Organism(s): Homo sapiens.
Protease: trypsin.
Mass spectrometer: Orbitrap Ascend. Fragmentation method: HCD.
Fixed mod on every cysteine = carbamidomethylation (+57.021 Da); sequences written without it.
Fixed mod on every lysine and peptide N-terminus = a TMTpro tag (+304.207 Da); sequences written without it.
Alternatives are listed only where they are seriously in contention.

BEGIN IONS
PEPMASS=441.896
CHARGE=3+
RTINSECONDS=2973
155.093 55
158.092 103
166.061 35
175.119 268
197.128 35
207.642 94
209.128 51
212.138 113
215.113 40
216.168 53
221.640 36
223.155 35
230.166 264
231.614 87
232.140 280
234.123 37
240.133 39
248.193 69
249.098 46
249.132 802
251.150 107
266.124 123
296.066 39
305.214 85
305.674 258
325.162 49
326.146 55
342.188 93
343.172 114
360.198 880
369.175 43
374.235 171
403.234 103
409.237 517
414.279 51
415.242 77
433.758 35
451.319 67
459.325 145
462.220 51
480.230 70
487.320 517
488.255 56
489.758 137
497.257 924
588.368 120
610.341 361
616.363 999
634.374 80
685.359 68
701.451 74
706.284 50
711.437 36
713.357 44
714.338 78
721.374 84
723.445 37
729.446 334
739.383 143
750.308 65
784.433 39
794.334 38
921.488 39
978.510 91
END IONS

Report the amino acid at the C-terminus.
Arginine, R.

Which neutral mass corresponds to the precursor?
1322.666 Da, obtained as 3 × (m/z − 1.00728).

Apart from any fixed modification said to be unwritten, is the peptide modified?
Yes, list phosphorylation on S1.

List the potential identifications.
S(+79.97)LELHQGR
Match confidence: 99%

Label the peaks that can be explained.
175.12 y1; 232.14 y2; 360.20 y3; 497.26 y4; 249.13 y4²⁺; 610.34 y5; 305.67 y5²⁺; 739.38 y6; 714.34 b3; 158.09 y1-NH3; 215.11 y2-NH3; 342.19 y3-H2O; 343.17 y3-NH3; 480.23 y4-NH3; 721.37 y6-H2O; 487.32 b2-H3PO4; 616.36 b3-H3PO4; 729.45 b4-H3PO4; 433.76 b5-H3PO4²⁺; 409.24 p-H3PO4³⁺; 223.16 int LH-CO; 251.15 int LH; 266.12 int HQ; 305.21 tag ion

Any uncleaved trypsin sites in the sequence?
The peptide contains none.

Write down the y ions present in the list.
y1, y2, y3, y4, y5 and y6.

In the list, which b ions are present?
b3.

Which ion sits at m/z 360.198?
The ion at m/z 360.198 is y3, corresponding to the last 3 residues (QGR), charge 1+.